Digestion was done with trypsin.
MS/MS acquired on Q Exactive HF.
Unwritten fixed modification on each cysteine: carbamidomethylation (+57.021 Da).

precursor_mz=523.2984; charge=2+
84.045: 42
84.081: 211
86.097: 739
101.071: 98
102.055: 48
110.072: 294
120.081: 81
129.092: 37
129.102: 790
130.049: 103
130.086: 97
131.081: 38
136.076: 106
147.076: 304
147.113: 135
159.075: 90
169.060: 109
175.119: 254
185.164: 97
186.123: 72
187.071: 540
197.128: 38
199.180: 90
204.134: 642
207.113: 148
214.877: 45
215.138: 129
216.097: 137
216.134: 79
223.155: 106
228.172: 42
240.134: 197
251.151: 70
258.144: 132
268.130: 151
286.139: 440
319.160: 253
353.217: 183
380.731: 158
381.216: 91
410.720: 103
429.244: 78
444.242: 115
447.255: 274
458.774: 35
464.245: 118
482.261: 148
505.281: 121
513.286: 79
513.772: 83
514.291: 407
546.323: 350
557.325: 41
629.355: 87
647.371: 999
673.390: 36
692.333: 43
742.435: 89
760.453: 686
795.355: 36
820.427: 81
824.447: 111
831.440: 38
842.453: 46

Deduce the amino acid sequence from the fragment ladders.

With m/z 523.2984 and charge 2+, the precursor has a neutral mass of 1044.582 Da.

The y series is read from the C-terminus and starts from water plus a proton (19.018):
y1 147.113: +128.095 = K
y2 204.134: +57.021 = G
y3 319.160: +115.026 = D
y4 447.255: +128.095 = K
y5 546.323: +99.068 = V
y6 647.371: +101.048 = T
y7 760.453: +113.082 = L/I
Taking the last y ion from MH+ leaves 285.14 = maybe E + R, or V + W; order not shown

The b ions, taken from the N-terminus, build up from a proton (1.007):
b(n) 187.071: +186.064 = maybe W, or A + D, or E + G; order not shown
b(n) 286.139: +99.068 = V
b(n) 842.453: +556.314 = residues not identified by this step
Taking water and the last b ion from MH+ leaves 185.13 = maybe G + K; order not shown

What the steps support is <186.064>VLTVKDGK; they leave the rest open. Any L could be I.

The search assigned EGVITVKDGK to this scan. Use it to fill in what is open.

- EG: calculated 186.064, observed 186.064
Total: 1044.582 Da calculated, 1044.582 Da from the precursor.

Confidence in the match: very high, 99%
Interpreted peaks: 84.045 -> imm. E-H2O, 84.081 -> imm. K-NH3, 86.097 -> imm. L/I, 102.055 -> a1, 129.102 -> y1-H2O, 130.086 -> y1-NH3, 147.113 -> y1, 159.075 -> a2, 169.060 -> b2-H2O, 186.123 -> y2-H2O, 187.071 -> b2, 197.128 -> int(IT-H2O), 204.134 -> y2, 215.138 -> int(IT), 228.172 -> int(VK), 258.144 -> a3, 268.130 -> b3-H2O, 286.139 -> b3, 319.160 -> y3, 380.731 -> y7++, 381.216 -> b4-H2O, 429.244 -> y4-H2O, 444.242 -> int(TVKD), 447.255 -> y4, 458.774 -> y9++, 482.261 -> b5-H2O, 514.291 -> precursor-H2O++, 546.323 -> y5, 629.355 -> y6-H2O, 647.371 -> y6, 760.453 -> y7, 824.447 -> b8-H2O, 842.453 -> b8